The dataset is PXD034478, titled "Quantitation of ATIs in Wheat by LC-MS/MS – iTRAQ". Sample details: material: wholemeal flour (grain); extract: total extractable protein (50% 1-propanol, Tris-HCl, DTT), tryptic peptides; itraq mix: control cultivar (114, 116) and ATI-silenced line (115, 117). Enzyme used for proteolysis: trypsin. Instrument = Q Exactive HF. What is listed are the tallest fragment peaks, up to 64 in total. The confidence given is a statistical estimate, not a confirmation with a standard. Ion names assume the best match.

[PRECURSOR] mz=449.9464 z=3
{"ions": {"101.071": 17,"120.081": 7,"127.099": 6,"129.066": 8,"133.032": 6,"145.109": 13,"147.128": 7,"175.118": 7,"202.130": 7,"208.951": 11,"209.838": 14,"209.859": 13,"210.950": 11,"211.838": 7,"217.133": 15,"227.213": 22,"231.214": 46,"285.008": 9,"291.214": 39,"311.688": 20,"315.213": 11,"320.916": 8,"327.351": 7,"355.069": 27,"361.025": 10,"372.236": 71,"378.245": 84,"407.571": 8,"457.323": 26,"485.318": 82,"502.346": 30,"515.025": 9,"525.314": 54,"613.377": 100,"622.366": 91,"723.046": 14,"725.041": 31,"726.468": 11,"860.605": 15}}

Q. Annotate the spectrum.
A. 291.214 y1, 378.245 y2, 525.314 y3, 622.366 y4, 311.688 y4^2, 202.130 b1, 315.213 b2, 372.236 b3, 485.318 b4, 613.377 b5, 457.323 a4, 101.071 Imm-Q, 120.081 Imm-F, 145.109 tag ion

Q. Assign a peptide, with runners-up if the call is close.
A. [+144.1021]-GLGLQLPFSK[+144.1021] - 0.99

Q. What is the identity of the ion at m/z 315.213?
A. That's b2 at m/z 315.213, in other words the first 2 residues (GL), charge 1+.

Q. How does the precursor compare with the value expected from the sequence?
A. By calculation the m/z is 449.9461, which means an error of +0.6 ppm.

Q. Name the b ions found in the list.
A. b1, b2, b3, b4 and b5.

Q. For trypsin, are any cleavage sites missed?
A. No missed sites.